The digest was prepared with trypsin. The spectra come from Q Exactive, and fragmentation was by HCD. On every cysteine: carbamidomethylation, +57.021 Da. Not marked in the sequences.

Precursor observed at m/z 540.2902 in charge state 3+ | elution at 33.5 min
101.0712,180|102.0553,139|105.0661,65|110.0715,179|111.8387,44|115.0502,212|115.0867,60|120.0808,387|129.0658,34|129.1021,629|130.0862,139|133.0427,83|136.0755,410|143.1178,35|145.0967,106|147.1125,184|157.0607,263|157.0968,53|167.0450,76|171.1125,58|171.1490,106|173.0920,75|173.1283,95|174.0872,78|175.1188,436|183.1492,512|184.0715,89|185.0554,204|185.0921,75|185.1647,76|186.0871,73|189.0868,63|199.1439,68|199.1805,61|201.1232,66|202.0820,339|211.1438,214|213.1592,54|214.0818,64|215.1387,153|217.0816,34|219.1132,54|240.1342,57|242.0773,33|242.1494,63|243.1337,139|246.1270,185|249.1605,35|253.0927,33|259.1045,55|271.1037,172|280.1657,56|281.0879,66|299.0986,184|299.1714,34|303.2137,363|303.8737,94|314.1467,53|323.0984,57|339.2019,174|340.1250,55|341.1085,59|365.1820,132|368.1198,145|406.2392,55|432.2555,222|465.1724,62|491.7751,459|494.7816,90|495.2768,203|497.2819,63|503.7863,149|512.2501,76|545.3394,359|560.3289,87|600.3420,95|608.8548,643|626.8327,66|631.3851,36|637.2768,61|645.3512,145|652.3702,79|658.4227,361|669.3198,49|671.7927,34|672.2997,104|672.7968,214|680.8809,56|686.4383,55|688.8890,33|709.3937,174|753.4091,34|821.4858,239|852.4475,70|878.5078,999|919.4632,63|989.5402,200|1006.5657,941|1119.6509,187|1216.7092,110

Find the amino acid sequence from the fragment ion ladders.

The precursor's neutral mass is 1617.849 Da, given m/z 540.2902 and charge 3+.

Start at 19.018 (water plus a proton) and follow the y series from the C-terminus:
y1 175.1188: +156.1010 = R
y2 303.2137: +128.0949 = K
y3 432.2555: +129.0418 = E
y4 545.3394: +113.0839 = L/I
y5 658.4227: +113.0833 = L/I
y6 821.4858: +163.0631 = Y
y7 878.5078: +57.0220 = G
y8 1006.5657: +128.0579 = Q
y9 1119.6509: +113.0852 = L/I
y10 1216.7092: +97.0583 = P
What remains between the final y ion and the whole peptide (MH+)? 402.15 = a gap that this step does not resolve

b series, read from the N-terminus, beginning at a proton (1.007):
b2 202.0820: +201.0747 = possibly N + S
b3 259.1045: +57.0225 = G

Joining the ladders at b 259.1045 and y 1216.7092: 144.05 = possibly G + S

That gives [201.0747 Da]G[144.05 Da]PLQGYLLEKR; these steps do not settle the rest. Any L could be I.

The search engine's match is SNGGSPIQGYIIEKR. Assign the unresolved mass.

Gap 201.0747 -> SN (201.075)
Gap 144.05 -> GS (144.053)
Total: 1617.847 Da calculated, 1617.849 Da from the precursor.

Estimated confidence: 0.99
Ion assignments:
101.0712 imm Q
102.0553 imm E
115.0502 internal GG
136.0755 imm Y
157.0968 internal SP-CO
174.0872 a2+
175.1188 y1+
183.1492 internal PI-CO
184.0715 b2-H2O+
185.0554 b2-NH3+
185.0921 internal SP
186.0871 internal QG
202.0820 b2+
211.1438 internal PI
215.1387 internal IE-CO
242.0773 b3-NH3+
242.1494 internal IQ
243.1337 internal IE
259.1045 b3+
299.0986 b4-NH3+
299.1714 internal IQG
303.2137 y2+
339.2019 internal PIQ
432.2555 y3+
494.7816 y8-H2O++
495.2768 y8-NH3++
503.7863 y8++
545.3394 y4+
560.3289 y9++
600.3420 y10-NH3++
608.8548 y10++
652.3702 y11++
658.4227 y5+
680.8809 y12++
709.3937 y13++
821.4858 y6+
878.5078 y7+
989.5402 y8-NH3+
1006.5657 y8+
1119.6509 y9+
1216.7092 y10+